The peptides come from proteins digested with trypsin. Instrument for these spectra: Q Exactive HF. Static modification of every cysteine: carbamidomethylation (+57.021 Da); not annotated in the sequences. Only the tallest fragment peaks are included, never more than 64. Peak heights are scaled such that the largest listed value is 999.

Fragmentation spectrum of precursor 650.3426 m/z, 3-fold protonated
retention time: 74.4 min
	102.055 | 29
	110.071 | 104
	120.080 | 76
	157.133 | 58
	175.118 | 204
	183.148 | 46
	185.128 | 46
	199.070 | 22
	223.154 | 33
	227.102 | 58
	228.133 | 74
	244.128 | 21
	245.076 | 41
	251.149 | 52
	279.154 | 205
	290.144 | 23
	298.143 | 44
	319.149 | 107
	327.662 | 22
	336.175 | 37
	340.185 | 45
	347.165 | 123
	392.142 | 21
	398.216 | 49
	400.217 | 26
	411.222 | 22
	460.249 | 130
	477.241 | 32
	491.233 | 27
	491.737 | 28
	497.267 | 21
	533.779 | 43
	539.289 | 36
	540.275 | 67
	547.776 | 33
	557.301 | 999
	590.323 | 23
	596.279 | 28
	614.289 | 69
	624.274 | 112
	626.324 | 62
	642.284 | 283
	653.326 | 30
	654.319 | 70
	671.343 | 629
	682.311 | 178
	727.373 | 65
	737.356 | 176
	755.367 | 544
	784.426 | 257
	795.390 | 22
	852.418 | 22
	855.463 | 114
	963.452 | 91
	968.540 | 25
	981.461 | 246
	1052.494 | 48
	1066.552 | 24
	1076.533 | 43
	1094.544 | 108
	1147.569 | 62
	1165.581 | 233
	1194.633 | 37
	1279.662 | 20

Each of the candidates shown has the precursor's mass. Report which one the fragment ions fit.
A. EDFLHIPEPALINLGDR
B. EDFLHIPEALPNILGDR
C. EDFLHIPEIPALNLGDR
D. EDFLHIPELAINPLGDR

D: EDFLHIPELAINPLGDR. Count the b and y ions that match: 13 for A, 16 for B, 16 for C and 22 for D.

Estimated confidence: 0.99
Labelled peaks:
- y1, 175.118
- y2, 290.144
- y3, 347.165
- y4, 460.249
- y5, 557.301
- y5^2+, 279.154
- y6, 671.343
- y6^2+, 336.175
- y7, 784.426
- y8, 855.463
- y9, 968.540
- y11, 1194.633
- b2, 245.076
- b3, 392.142
- b5, 642.284
- b6, 755.367
- b7, 852.418
- b8, 981.461
- b8^2+, 491.233
- b9, 1094.544
- b9^2+, 547.776
- b10, 1165.581
- y5-H2O, 539.289
- y5-NH3, 540.275
- y6-H2O, 653.326
- y6-NH3, 654.319
- y6-NH3^2+, 327.662
- b5-H2O, 624.274
- b6-H2O, 737.356
- b8-H2O, 963.452
- b9-H2O, 1076.533
- b10-H2O, 1147.569
- a1, 102.055
- a5, 614.289
- a6, 727.373
- a9, 1066.552
- int LA-CO, 157.133
- int LA, 185.128
- int LH-CO, 223.154
- int PE, 227.102
- int IN, 228.133
- int LH, 251.149
- int IPE, 340.185
- int FLH, 398.216
- int PELA, 411.222
- int HIPE, 477.241
- imm H, 110.071
- imm F, 120.080
- b8^2+ 13C, 491.737